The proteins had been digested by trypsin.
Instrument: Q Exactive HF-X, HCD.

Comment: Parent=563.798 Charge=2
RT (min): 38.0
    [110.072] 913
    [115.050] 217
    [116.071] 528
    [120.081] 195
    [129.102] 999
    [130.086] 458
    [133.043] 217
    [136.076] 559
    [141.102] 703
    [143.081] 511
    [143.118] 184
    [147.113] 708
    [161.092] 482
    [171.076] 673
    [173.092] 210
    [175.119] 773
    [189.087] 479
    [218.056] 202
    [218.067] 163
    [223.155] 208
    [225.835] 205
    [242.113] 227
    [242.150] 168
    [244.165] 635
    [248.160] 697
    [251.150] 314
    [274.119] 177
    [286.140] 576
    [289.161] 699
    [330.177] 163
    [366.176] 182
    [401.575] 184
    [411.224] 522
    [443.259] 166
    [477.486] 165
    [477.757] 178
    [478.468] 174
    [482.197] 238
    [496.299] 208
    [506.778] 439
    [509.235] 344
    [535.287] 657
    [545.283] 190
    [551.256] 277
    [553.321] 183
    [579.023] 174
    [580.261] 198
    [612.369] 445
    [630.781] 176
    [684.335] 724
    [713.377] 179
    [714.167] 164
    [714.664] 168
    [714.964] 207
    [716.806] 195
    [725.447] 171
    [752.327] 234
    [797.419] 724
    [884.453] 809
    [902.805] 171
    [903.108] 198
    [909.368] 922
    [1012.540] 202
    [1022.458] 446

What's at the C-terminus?
Residue: lysine (K).

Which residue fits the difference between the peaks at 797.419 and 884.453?
The gap equals 87.034 and corresponds to serine (S), which has a residue mass of 87.032.

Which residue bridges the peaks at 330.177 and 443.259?
The spacing of 113.082 matches leucine or isoleucine (L/I), whose residue mass is 113.084.

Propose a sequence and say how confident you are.
K[+114.0429]SISWYTK
Confidence in the match: 0.99
Alternatives: -

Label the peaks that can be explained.
147.11 (y1) | 248.16 (y2) | 411.22 (y3) | 684.34 (y5) | 797.42 (y6) | 884.45 (y7) | 330.18 (b2) | 443.26 (b3) | 129.10 (y1-18) | 130.09 (y1-17) | 136.08 (imm Y)

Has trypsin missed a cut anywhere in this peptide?
Zero.

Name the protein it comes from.
Extracellular protein SEL-1 and related proteins (A0A0F7SRE5), residues 648 to 655.

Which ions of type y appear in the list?
y1, y2, y3, y5, y6 and y7.